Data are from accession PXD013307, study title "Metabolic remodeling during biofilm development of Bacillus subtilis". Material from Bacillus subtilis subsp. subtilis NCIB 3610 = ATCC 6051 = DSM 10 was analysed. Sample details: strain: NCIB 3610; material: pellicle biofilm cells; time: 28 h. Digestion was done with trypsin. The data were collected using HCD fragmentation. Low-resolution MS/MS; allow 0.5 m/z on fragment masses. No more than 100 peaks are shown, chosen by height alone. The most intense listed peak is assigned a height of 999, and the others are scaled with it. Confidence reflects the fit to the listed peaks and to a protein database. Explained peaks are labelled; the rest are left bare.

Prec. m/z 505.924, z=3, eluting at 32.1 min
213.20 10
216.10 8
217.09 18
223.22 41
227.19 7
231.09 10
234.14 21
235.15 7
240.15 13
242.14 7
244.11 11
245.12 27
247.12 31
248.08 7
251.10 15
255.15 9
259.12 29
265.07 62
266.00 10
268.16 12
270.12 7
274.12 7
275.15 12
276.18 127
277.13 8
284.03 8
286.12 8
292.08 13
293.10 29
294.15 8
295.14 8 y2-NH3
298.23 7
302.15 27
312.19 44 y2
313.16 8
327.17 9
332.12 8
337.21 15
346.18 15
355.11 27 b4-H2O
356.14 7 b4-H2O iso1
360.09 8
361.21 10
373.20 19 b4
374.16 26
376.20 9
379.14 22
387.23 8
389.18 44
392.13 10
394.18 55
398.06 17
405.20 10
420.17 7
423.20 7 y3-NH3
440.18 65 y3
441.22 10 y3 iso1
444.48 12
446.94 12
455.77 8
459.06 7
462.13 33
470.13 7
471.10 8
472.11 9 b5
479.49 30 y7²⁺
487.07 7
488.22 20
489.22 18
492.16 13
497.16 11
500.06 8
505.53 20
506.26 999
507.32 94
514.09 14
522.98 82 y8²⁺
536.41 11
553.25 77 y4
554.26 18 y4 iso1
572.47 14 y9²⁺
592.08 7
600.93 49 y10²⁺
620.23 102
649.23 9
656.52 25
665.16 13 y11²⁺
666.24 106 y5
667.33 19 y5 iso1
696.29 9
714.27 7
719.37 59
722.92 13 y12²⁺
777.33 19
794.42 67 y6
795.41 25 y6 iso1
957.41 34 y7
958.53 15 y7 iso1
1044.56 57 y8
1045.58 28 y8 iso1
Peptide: ADEGVSYQLLQHR
How sure: secure, 99%
Mods: none
Calculated mass: 1514.7478 Da
Cleavages seen: 11 of 12
Species: Bacillus subtilis
Residues the ladder does not order: H12-R13